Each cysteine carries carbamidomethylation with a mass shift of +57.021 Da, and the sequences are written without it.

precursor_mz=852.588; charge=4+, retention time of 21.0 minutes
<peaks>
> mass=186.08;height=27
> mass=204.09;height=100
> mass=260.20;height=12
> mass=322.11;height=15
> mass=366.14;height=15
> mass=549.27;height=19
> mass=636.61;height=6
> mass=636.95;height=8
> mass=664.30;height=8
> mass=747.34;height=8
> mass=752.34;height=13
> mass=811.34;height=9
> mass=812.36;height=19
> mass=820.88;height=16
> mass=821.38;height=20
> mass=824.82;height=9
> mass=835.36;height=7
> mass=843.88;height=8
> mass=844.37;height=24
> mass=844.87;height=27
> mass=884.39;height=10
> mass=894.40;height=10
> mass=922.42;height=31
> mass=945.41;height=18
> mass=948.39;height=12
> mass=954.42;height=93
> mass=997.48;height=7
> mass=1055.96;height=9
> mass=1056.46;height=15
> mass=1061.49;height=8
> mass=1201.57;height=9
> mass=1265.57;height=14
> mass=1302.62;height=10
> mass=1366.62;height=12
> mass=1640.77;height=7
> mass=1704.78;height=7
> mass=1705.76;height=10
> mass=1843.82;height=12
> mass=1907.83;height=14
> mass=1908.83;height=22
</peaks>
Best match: SN(+1702.58)HTGFLHM(+15.99)DCEIK
Conf.: 90%
Modifications: an N-glycan of composition HexNAc2Hex8 on N2 and oxidation on M9; Elemental formula: C135H215N23O74S2; Explained intensity: 66%; Bonds covered: 9 of 13; Protein match: Inactive rhomboid protein 2 (RHBDF2, Q6PJF5); Residues: 583-596; Neutral mass: 3406.323 Da; Order taken from the database: S1-N2, G5-F6, C11-E12, I13-K14
Matched peaks:
260.20  y2
549.27  y4
664.30  y5
811.34  y6
948.39  y7
1061.49  y8
1265.57  y10
1366.62  y11
752.34  y12++
747.34  y6-CH4SO
884.39  y7-CH4SO
997.48  y8-CH4SO
1201.57  y10-CH4SO
1302.62  y11-CH4SO
322.11  b3-NH3
186.08  oxonium HexNAc-H2O
204.09  oxonium HexNAc
366.14  oxonium HexHexNAc
954.42  Y1++
1055.96  Y2++
1907.83  Y1
1056.46  Y2++ M+1
1908.83  Y1 M+1

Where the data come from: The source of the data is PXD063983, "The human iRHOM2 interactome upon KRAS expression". The analysed material came from Homo sapiens. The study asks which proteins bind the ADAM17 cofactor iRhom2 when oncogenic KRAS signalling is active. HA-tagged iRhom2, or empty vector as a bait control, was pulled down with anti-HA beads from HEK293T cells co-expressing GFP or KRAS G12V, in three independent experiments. The sample: material: cells (anti-HA immunoprecipitate); genotype: HA-iRhom2 wild type; treatment: KRAS G12V expression; medium: DMEM high glucose with 10% FBS; extract: anti-HA pull-down, on-bead tryptic digest. Cleaved with trypsin. Spectra were recorded on Q Exactive using HCD fragmentation.